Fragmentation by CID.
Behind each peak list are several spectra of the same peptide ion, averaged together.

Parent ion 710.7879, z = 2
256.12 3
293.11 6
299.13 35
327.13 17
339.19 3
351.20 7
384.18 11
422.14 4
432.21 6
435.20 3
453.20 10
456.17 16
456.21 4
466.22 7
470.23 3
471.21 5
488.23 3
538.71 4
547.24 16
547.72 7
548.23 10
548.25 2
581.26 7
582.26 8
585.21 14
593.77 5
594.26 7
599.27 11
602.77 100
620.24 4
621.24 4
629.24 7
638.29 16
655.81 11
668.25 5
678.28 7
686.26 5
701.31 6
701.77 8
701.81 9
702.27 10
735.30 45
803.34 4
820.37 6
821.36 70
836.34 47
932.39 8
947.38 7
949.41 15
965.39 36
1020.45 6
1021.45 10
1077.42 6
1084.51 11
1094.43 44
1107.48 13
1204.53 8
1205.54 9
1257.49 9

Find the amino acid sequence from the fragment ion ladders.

The precursor sits at m/z 710.7879 with charge 2+, so the neutral mass is 1419.561 Da.

Beginning at water plus a proton (19.018), read the y ions from the C-terminus:
y? 432.21: +413.19 = unidentified residues
y? 547.24: +115.03 = D
y? 678.28: +131.04 = M
y? 735.30: +57.02 = G
y? 836.34: +101.04 = T
y? 965.39: +129.05 = E
y? 1094.43: +129.04 = E
y? 1257.49: +163.06 = Y
The last y ion falls 163.08 short of MH+, which corresponds to Y

b-ion series, N-terminus onward, starting at 1.007 (a proton):
b2 327.13: +326.12 = maybe Y + Y
b3 456.17: +129.04 = E
b4 585.21: +129.04 = E
b5 686.26: +101.05 = T

Sequence with mass gaps: YYEETGMD(413.19 Da).

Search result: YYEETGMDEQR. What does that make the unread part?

- EQR: calculated 413.202, observed 413.19
The whole peptide comes to 1419.561 Da, against 1419.561 measured.

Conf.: 0.99
Fragment matches: 293.11: internal YE | 299.13: a2 | 327.13: b2 | 422.14: internal YEE | 432.21: y3 | 456.17: b3 | 538.71: y9-18^2+ | 547.24: y4 | 547.72: y9^2+ | 548.23: y9^2+ 13C | 548.25: y4 13C | 585.21: b4 | 620.24: y10-18^2+ | 629.24: y10^2+ | 668.25: b5-18 | 678.28: y5 | 686.26: b5 | 701.77: prec-18^2+ | 702.27: prec-17^2+ | 735.30: y6 | 836.34: y7 | 947.38: y8-18 | 965.39: y8 | 1094.43: y9 | 1257.49: y10